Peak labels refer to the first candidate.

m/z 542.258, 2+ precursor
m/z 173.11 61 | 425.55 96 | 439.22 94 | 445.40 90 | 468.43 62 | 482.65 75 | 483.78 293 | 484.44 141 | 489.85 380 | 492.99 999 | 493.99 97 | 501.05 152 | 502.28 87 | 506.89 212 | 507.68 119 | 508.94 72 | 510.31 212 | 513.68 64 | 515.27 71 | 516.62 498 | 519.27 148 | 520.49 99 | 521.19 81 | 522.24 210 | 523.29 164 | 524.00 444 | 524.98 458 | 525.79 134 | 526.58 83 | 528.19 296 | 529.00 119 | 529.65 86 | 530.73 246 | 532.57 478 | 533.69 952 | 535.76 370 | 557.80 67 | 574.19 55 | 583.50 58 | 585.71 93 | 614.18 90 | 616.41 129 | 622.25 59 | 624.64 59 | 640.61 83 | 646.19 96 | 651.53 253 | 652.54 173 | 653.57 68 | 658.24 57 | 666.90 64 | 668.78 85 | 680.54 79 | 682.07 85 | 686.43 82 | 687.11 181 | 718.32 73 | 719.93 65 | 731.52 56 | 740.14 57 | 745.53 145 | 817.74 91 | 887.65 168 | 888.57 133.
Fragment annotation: 468.43 (b5) | 492.99 (y9^2+) | 533.69 (p-H2O^2+) | 583.50 (b6) | 616.41 (y5) | 680.54 (b7-H2O) | 745.53 (y6) | 887.65 (y8)
Proposed peptides:
1. VPAAEDDNPR [very strong]
Monoisotopic mass: 1082.4993 Da | Intensity explained: 24% | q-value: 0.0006 | Order taken from the database: D7-R10

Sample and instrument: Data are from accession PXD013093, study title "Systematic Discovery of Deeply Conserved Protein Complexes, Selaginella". The material is from Selaginella moellendorffii. Sample conditions: run type: fraction series; material: green tissue; extract: native protein extract, size exclusion chromatography; fraction: SEC fraction 23. Protease: trypsin. The mass spectrometer used for acquisition was Orbitrap Fusion Lumos. Fragment tolerance: 0.5 m/z.